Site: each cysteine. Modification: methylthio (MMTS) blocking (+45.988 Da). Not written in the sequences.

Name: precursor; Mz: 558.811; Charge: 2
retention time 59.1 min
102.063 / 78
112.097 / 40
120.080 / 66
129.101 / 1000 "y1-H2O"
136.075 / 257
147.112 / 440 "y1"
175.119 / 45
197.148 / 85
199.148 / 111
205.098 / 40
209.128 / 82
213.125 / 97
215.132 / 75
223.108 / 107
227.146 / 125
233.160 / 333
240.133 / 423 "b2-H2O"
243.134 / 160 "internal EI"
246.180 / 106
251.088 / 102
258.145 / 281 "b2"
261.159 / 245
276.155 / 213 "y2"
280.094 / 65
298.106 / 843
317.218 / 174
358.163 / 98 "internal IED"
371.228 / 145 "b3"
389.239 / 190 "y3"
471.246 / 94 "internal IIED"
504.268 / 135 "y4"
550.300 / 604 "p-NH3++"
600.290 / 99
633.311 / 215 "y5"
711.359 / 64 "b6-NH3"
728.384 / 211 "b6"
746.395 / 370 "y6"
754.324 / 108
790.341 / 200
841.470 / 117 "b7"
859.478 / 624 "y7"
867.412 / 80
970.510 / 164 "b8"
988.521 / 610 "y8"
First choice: KEIIEDIEK
Match probability: 99%
PTMs: none
Share of listed intensity explained: 63%
Bond coverage: 8 of 8
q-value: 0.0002
Precursor neutral mass: 1115.607 Da

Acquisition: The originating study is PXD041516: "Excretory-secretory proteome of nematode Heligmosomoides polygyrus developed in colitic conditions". The sample analysed here came from Heligmosomoides polygyrus bakeri. Conditions of this sample: material: excretory-secretory products; time: L4 stage (6 days post infection). Protein cleavage by trypsin. The data come from LTQ Orbitrap Elite.